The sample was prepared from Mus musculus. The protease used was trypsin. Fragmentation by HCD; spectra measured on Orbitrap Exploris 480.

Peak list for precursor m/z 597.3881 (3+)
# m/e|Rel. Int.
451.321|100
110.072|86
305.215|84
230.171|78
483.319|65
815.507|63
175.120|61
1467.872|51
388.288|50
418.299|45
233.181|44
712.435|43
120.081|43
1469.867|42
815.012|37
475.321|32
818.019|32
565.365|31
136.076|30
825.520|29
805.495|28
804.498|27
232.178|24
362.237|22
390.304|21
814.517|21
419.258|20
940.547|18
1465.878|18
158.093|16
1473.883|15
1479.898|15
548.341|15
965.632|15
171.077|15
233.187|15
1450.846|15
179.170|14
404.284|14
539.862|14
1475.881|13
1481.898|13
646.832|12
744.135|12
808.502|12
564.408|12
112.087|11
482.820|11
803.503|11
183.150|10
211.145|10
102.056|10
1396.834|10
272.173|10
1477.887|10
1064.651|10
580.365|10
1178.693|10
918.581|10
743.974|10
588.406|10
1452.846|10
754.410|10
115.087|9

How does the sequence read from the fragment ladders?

A precursor at m/z 597.3881 with charge 3+ means a neutral mass of 1789.142 Da.

Beginning at water plus a proton (19.018), read the y ions from the C-terminus:
y1 451.321: +432.303 = K(+304.21)
y2 565.365: +114.044 = N
y3 712.435: +147.070 = F
y4 825.520: +113.085 = L/I
y5 940.547: +115.027 = D
Last y ion to MH+: 849.60 = a mass that would fit K(+304.21) + L/I, after taking off the terminal +304.21

b ladder as read from the N-terminus, with a proton (1.007) as the base:
b1 418.299: +417.292 = L/I with the terminal +304.21
b3 965.632: +547.333 = a mass that would fit D + K(+304.21)

Joining the ladders at b 418.299 and y 940.547: 432.31 = K(+304.21)

(tmtpro)-LK(tmtpro)DIFNK(tmtpro) matches; calculated mass 1789.128 Da. The masses do not tell L from I, so that choice is not read from the ladders.

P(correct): 99%
Labelled peaks: [(120.081, "imm(F)"), (305.215, "whole tag"), (390.304, "a1"), (418.299, "b1"), (451.321, "y1"), (483.319, "b3^2"), (539.862, "b4^2"), (548.341, "y2-17"), (565.365, "y2"), (712.435, "y3"), (825.520, "y4"), (940.547, "y5"), (965.632, "b3")]